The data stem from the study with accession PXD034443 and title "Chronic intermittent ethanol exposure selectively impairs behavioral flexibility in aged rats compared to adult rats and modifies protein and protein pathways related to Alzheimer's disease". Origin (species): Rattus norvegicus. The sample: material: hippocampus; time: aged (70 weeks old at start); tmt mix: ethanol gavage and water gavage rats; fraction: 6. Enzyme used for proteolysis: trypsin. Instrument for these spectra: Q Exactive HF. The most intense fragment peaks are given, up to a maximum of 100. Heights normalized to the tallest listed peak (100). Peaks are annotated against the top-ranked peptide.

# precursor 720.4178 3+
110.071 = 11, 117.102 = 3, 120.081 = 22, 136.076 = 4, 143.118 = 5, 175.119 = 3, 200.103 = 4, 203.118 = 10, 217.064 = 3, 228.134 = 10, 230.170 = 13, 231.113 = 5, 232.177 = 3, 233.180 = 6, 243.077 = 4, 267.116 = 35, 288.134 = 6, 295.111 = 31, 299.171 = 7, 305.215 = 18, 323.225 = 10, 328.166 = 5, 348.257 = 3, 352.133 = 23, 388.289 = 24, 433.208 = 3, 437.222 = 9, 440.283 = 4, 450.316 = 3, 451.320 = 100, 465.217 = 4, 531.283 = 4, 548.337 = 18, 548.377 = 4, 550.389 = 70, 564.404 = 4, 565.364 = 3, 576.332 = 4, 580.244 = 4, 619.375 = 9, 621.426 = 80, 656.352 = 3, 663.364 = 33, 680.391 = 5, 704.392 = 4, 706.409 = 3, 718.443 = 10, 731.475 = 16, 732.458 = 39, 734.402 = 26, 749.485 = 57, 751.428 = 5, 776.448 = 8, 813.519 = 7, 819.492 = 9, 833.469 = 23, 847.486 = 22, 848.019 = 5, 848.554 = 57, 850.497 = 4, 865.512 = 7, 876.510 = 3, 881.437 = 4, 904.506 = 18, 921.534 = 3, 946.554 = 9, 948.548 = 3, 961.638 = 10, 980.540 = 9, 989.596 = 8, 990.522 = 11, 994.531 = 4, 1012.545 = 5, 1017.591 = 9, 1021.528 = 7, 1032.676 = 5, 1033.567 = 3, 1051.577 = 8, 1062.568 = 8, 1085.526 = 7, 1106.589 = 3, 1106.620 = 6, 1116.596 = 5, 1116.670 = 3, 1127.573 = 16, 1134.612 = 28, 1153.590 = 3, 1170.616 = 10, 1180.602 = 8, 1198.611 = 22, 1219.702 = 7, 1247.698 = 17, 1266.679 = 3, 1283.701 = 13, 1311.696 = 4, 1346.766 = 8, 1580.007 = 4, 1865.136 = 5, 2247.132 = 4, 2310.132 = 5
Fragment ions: 120.08 imm(F), 200.10 internal QA, 228.13 internal VQ, 231.11 b(2)-CH4SO, 267.12 a(2), 288.13 b(3)-CH4SO, 295.11 b(2), 299.17 internal VQA, 305.22 cleaved tag, 352.13 b(3), 433.21 internal FGID, 437.22 a(4), 451.32 y(1), 465.22 b(4), 548.34 internal DK(tmtpro), 550.39 y(2), 580.24 b(5), 619.38 internal K(tmtpro)DA, 621.43 y(3), 656.35 b(9)++, 663.36 internal DK(tmtpro)D, 718.44 internal GIDK(tmtpro), 731.48 y(4)-H2O, 732.46 y(4)-NH3, 734.40 internal DK(tmtpro)DA, 749.49 y(4), 776.45 internal IDK(tmtpro)D, 848.02 y(10)++, 848.55 y(5), 948.55 b(6)-CH4SO, 961.64 y(6), 994.53 b(6)-H2O, 1012.55 b(6), 1032.68 y(7), 1127.57 b(7), 1134.61 b(8)-CH4SO, 1170.62 a(8), 1180.60 b(8)-H2O, 1198.61 b(8), 1247.70 b(9)-CH4SO, 1283.70 a(9), 1311.70 b(9), 1346.77 b(10)-CH4SO, 1580.01 y(9), 1865.14 y(12)
Proposed peptides:
  M(ox)FGIDK(tmtpro)DAIVQAVK(tmtpro)	secure, 99%
Modifications: oxidation on M1, a TMTpro tag on K6 and a TMTpro tag on K14
Theoretical neutral mass: 2158.2317 Da
Precursor mass error: -0.1 ppm
Intensity explained: 70%
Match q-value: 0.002
Source protein: Transketolase (Tkt, P50137)